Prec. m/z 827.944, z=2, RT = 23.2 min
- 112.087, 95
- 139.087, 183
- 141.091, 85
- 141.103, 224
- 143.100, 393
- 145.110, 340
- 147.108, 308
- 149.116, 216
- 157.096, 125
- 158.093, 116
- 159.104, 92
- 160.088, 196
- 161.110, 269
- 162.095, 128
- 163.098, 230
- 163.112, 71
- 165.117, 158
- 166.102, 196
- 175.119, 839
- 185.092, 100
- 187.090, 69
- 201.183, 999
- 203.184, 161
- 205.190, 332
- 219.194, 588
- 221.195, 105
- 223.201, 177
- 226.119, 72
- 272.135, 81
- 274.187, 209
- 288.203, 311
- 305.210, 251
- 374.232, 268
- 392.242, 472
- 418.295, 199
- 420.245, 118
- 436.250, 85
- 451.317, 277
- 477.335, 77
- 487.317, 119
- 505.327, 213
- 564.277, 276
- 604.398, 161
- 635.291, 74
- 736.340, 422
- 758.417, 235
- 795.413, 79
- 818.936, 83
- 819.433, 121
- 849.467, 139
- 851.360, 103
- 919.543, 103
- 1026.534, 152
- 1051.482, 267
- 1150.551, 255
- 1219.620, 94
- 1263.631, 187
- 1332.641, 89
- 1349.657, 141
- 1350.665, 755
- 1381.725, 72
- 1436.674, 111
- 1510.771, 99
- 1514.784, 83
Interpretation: [iTRAQ8plex]-SIVSLDTSQMNR
Assignment confidence: 0.90
PTMs: an iTRAQ 8-plex tag on the N-terminus
Calculated monoisotopic mass: 1653.8663 Da
Intensity explained: 30%
Bonds covered: 7 of 11
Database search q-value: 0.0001
Protein match: Alkylglycerone-phosphate synthase (A0A3Q1EEM6)
Residues: 230-241
Neutral mass: 1653.873 Da
Residues the ladder does not order: S4-L5, S8-N11
Peak identities:
112.087	immonium R-17
158.093	y1-17
175.119	y1
272.135	y2-17
305.210	whole tag
392.242	b1
477.335	a2
487.317	b2-18
505.327	b2
604.398	b3
635.291	y5
736.340	y6
818.936	precursor-18^2
819.433	precursor-17^2
851.360	y7
919.543	b6
1051.482	y9
1150.551	y10
1263.631	y11

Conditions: Material from Acanthochromis polyacanthus was analysed. Sample conditions: material: whole brain; time: juvenile, 5 weeks old; extract: protein, tryptic peptides, SCX fractionated; mixed channels: control and elevated CO2 (short-term, long-term, inter-generational) for sensitive and tolerant parental phenotypes. Cleaved with trypsin. Note that the instrument was Q Exactive HF.